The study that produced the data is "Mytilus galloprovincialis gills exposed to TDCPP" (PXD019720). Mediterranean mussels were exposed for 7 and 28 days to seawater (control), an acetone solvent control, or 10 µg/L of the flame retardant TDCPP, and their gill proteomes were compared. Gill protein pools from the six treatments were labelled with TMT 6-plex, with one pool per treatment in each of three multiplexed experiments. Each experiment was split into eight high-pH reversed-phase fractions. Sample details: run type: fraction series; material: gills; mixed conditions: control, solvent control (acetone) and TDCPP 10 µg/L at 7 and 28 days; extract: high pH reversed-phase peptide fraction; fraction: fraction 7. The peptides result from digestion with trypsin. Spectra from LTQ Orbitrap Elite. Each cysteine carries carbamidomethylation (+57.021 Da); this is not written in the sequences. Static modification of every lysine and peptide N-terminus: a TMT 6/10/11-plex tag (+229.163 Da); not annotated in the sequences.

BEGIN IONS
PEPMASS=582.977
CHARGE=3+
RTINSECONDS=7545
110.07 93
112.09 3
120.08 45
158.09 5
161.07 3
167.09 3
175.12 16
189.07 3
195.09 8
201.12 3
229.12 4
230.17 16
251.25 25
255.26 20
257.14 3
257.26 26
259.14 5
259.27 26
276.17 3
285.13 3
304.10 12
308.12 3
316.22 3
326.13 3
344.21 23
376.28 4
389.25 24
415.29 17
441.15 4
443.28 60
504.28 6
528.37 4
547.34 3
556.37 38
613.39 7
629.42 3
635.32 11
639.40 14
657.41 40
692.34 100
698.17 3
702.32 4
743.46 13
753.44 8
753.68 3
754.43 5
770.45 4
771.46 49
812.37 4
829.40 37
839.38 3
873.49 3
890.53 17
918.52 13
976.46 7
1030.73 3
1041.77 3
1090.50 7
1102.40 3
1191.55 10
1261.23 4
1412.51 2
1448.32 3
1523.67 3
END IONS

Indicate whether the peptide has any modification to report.
No modifications to list.

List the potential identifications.
  NVLTNFHGMDLTR - 99%

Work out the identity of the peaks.
imm H 110.07
imm R-NH3 112.09
imm F 120.08
y1-NH3 158.09
int(GM-CO) 161.07
int(HG-CO) 167.09
y1 175.12
int(GM) 189.07
int(HG) 195.09
int(DL-CO) 201.12
int(DL) 229.12
intact tag 230.17
int(FH-CO) 257.14
y2-NH3 259.14
y2 276.17
int(FH) 285.13
int(GMD) 304.10
a1 316.22
int(HGM) 326.13
b1 344.21
y3 389.25
a2 415.29
int(HGMD) 441.15
b2 443.28
y4 504.28
a3 528.37
b3 556.37
a4 629.42
y5 635.32
b4-H2O 639.40
b4 657.41
y6 692.34
a5 743.46
b5-H2O 753.44
b5-NH3 754.43
b5 771.46
y7-NH3 812.37
y7 829.40
a6 890.53
b6 918.52
y8 976.46
y9 1090.50
y10 1191.55